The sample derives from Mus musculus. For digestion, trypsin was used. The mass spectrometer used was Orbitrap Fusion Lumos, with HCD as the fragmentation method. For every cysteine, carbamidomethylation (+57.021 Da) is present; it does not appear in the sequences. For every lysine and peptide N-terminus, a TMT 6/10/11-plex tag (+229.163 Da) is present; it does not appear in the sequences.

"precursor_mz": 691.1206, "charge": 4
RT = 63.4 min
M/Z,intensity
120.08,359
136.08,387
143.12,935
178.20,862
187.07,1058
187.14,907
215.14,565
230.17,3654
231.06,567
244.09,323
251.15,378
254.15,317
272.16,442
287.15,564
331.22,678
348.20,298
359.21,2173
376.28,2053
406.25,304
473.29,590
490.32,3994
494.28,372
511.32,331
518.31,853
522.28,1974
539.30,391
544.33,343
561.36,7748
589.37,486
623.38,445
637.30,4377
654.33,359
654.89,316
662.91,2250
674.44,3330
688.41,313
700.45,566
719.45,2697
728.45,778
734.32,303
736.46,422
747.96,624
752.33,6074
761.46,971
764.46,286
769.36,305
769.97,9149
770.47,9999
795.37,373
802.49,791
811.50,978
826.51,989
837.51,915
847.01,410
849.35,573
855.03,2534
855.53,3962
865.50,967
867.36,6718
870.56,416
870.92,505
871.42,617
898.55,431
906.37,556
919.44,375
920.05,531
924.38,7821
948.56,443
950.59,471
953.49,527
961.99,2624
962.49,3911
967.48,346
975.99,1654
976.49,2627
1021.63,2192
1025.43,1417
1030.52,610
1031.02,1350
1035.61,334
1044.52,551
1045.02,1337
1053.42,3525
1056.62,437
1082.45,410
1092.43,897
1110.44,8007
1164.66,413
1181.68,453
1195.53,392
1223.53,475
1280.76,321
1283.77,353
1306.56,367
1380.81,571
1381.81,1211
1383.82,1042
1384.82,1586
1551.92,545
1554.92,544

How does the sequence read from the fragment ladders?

The precursor, m/z 691.1206 with charge state 4+, has neutral mass 2760.453 Da.

y series, read from the C-terminus, beginning at water plus a proton (19.018):
y1 376.28: +357.26 = K(+229.16)
y2 490.32: +114.04 = N
y3 561.36: +71.04 = A
y4 674.44: +113.08 = L/I
y5 811.50: +137.06 = H
y7 1021.63: +210.13 = perhaps L/I + P (order unknown)
Step from the last y ion to MH+: 1739.83 = an open gap

b series | from N-terminus | start H+ (1.007):
b1 359.21: +358.20 = E with the terminal +229.16
b2 522.28: +163.07 = Y
b3 637.30: +115.02 = D
b4 752.33: +115.03 = D
b5 867.36: +115.03 = a mass that would fit D
b6 924.38: +57.02 = G
b7 1053.42: +129.04 = E
b8 1110.44: +57.02 = G
b9 1223.53: +113.09 = L/I

Between the cleavages of b 1223.53 and y 1021.63, by the precursor mass: 517.31 = perhaps C(+57.02) + K(+229.16) (order unknown)

Sequence with mass gaps: EYDD[115.03 Da]GEGL[517.31 Da][210.13 Da]HLANK. Leu and Ile weigh the same, so both are written L.

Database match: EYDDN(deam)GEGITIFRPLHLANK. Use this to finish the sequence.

Gap 115.03 -> N(deam) (115.027)
Gap 517.31 -> TIFR (517.301)
Gap 210.13 -> PL (210.137)
Peptide mass: 2760.449 Da (calculated).

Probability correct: 0.99
Ion assignments: [(120.08, "imm F"), (136.08, "imm Y"), (187.07, "internal GE"), (187.14, "internal IT-28"), (215.14, "internal IT"), (230.17, "whole tag"), (231.06, "internal DD"), (244.09, "internal GEG"), (251.15, "internal LH"), (254.15, "internal GIT-18"), (272.16, "internal GIT"), (331.22, "a1"), (348.20, "internal PLH"), (359.21, "b1"), (376.28, "y1"), (406.25, "y5(2+)"), (473.29, "y2-17"), (490.32, "y2"), (494.28, "a2"), (511.32, "y7(2+)"), (518.31, "internal TIFR"), (522.28, "b2"), (544.33, "y3-17"), (561.36, "y3"), (589.37, "y8(2+)"), (637.30, "b3"), (662.91, "y9(2+)"), (674.44, "y4"), (719.45, "y10(2+)"), (734.32, "b4-18"), (752.33, "b4"), (761.46, "y11-17(2+)"), (769.97, "y11(2+)"), (770.47, "y11(2+) isotope"), (811.50, "y5"), (826.51, "y12(2+)"), (849.35, "b5-18"), (855.03, "y13(2+)"), (855.53, "y13(2+) isotope"), (867.36, "b5"), (870.92, "b13(2+)"), (871.42, "b13(2+) isotope"), (906.37, "b6-18"), (919.44, "b14(2+)"), (924.38, "b6"), (967.48, "b15-17(2+)"), (975.99, "b15(2+)"), (976.49, "b15(2+) isotope"), (1021.63, "y7"), (1025.43, "a7"), (1044.52, "b16(2+)"), (1045.02, "b16(2+) isotope"), (1053.42, "b7"), (1082.45, "a8"), (1092.43, "b8-18"), (1110.44, "b8"), (1195.53, "a9"), (1223.53, "b9"), (1306.56, "b10-18")]